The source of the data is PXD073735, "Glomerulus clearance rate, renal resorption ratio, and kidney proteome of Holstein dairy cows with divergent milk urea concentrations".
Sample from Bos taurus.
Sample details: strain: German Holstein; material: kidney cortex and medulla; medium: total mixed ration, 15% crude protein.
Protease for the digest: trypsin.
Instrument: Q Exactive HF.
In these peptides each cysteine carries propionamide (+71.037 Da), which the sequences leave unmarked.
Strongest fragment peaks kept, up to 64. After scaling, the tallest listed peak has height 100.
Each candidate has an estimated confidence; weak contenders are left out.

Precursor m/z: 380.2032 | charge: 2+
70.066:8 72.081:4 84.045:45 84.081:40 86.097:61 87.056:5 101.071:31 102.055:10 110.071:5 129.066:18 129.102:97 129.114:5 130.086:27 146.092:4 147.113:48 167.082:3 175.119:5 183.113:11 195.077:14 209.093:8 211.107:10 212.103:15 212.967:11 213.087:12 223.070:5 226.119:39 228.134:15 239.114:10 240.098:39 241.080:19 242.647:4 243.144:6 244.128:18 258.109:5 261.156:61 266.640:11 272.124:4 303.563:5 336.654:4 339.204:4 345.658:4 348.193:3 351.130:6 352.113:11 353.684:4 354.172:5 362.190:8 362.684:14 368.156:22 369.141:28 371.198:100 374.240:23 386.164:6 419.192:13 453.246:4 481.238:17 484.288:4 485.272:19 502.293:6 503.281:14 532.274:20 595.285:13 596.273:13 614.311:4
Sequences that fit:
* AGEIQNK | favoured
Matched peaks: immonium E-H2O at 84.045, immonium K-NH3 at 84.081, immonium L/I at 86.097, immonium N at 87.056, a2 at 101.071, immonium E at 102.055, b2 at 129.066, y1-H2O at 129.102, y1-NH3 at 130.086, y1 at 147.113, b3-H2O at 240.098, y2-H2O at 243.144, y2-NH3 at 244.128, b3 at 258.109, y2 at 261.156, b4 at 371.198, b5-H2O at 481.238, y4-H2O at 484.288, y4-NH3 at 485.272, y4 at 502.293, b6-H2O at 595.285, b6-NH3 at 596.273, y5-NH3 at 614.311